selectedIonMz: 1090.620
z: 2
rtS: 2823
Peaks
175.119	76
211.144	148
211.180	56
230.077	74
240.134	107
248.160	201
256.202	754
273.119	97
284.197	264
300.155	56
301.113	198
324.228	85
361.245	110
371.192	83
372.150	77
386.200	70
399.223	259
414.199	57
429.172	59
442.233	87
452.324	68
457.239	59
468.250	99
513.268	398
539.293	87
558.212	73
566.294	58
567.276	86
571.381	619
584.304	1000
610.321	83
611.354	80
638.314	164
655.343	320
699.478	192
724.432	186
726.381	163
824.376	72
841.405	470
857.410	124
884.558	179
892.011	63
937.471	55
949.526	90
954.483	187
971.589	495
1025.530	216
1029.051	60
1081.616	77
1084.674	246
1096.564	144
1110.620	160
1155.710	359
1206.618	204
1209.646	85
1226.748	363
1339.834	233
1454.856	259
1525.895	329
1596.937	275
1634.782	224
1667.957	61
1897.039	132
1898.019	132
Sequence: [Carbamidomethyl]-LLDNAAADLAAISGQKPLITK
P(correct): 55%
Runners-up: anything else (prob. 45%)
Neutral mass: 2179.225 Da
Assigned peaks:
  211.144 int(PL)
  230.077 int(DN)
  248.160 y2
  256.202 a2
  273.119 int(SGQ)
  284.197 b2
  300.155 int(ADL)
  301.113 int(DNA)
  324.228 int(PLI)
  361.245 y3
  371.192 int(AADL)
  372.150 int(DNAA)
  386.200 int(ISGQ)
  399.223 b3
  414.199 int(LDNA)
  452.324 int(KPLI)
  513.268 b4
  566.294 b5-H2O
  567.276 b5-NH3
  571.381 y5
  584.304 b5
  638.314 b6-NH3
  655.343 b6
  699.478 y6
  726.381 b7
  824.376 b8-NH3
  841.405 b8
  884.558 y8
  937.471 b9-NH3
  954.483 b9
  971.589 y9
  1025.530 b10
  1081.616 precursor-H2O 2+
  1084.674 y10
  1096.564 b11
  1155.710 y11
  1209.646 b12
  1226.748 y12
  1339.834 y13
  1454.856 y14
  1525.895 y15
  1596.937 y16
  1667.957 y17
  1897.039 y19

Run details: Proteolysis: trypsin. Fragmentation was done with HCD.